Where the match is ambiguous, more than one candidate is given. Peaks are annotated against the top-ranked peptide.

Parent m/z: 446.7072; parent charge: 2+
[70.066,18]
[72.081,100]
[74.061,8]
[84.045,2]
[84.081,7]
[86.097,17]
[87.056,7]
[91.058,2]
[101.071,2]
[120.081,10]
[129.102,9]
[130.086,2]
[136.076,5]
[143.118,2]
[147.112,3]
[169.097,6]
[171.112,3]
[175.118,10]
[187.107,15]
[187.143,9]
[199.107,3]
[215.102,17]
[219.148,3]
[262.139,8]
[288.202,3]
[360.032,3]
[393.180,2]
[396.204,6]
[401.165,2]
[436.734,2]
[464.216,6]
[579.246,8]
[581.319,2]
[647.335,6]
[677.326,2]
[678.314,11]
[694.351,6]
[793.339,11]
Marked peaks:
m/z 147.112: y1 +K
m/z 262.139: y2 +D
m/z 393.180: y3 +M
m/z 464.216: y4 +A
m/z 579.246: y5 +D
m/z 678.314: y6 +V
m/z 793.339: y7 +D
m/z 215.102: b2 +VD
m/z 129.102: y1-H2O
m/z 130.086: y1-NH3
m/z 187.107: a2
m/z 401.165: DVDA internal
m/z 72.081: immonium V
m/z 84.081: immonium K-NH3
Peptide call: VDVDAMDK
Chance of being right: 99%
Modifications: none
Elemental formula: C36H61N9O15S
Mass error: -1.0 ppm
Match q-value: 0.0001
From protein: Thioredoxin (THAPSDRAFT_41697, B8C830)
Residues the ladder does not order: none

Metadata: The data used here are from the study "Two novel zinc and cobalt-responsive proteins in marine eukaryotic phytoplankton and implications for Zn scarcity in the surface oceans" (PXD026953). Sample conditions: organism: Thalassiosira pseudonana; strain: CCMP1335; material: whole cells; treatment: zinc added (no cobalt); time: log phase; medium: EDTA-buffered trace metal seawater medium. Protease used: trypsin. Run on Q Exactive.